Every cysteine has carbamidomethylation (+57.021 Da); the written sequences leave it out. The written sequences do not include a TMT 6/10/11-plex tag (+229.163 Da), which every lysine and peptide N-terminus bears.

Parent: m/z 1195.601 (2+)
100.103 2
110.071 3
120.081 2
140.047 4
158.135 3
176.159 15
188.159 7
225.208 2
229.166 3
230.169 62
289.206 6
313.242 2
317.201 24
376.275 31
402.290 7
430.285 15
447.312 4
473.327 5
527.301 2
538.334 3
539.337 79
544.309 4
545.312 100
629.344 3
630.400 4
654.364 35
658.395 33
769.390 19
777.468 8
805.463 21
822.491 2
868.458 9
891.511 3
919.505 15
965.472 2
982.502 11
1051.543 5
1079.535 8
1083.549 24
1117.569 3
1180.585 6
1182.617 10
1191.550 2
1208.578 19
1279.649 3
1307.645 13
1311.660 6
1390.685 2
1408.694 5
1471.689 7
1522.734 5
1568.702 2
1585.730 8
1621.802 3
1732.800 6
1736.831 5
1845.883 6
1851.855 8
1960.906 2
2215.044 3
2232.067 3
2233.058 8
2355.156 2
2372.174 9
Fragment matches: 376.275 = y1 +K | 539.337 = y2 +Y | 654.364 = y3 +D | 769.390 = y4 +D | 868.458 = y5 +V | 982.502 = y6 +N | 1083.549 = y7 +T | 1182.617 = y8 +V | 1311.660 = y9 +E | 1471.689 = y10 +C | 1585.730 = y11 +N | 1732.800 = y12 +F | 1845.883 = y13 +L | 1960.906 = y14 +D | 317.201 = b1 +S | 430.285 = b2 +L | 545.312 = b3 +D | 658.395 = b4 +L | 805.463 = b5 +F | 919.505 = b6 +N | 1079.535 = b7 +C | 1208.578 = b8 +E | 1307.645 = b9 +V | 1408.694 = b10 +T | 1522.734 = b11 +N | 1621.802 = b12 +V | 1736.831 = b13 +D | 1851.855 = b14 +D | 965.472 = y6-NH3 | 1568.702 = y11-NH3 | 527.301 = b3-H2O | 1191.550 = b8-NH3 | 1390.685 = b10-H2O | 289.206 = a1 | 402.290 = a2 | 630.400 = a4 | 777.468 = a5 | 891.511 = a6 | 1051.543 = a7 | 1180.585 = a8 | 1279.649 = a9 | 120.081 = imm F | 230.169 = cleaved tag
Peptide call: SLDLFNCEVTNVDDYK
Est. probability: 99%
Modified residues: only the fixed ones
Elemental formula: C99[13C]8H166N22[15N]2O35S
Intensity explained: 88%
Cleavages seen: 15 of 15
Source protein: Acidic leucine-rich nuclear phosphoprotein 32 family member A (NEMVEDRAFT_v1g104042, A7S469)
Position in protein: 112-127
Taxon: Nematostella vectensis
Measured neutral mass: 2389.187 Da
Stretches of unproven order: none

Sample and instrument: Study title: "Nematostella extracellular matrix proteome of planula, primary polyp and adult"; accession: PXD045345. The biological source of the sample is Nematostella vectensis. Recorded for this sample: material: decellularized mesoglea (extracellular matrix). Digestion of the proteins employed trypsin. Which instrument? Q Exactive.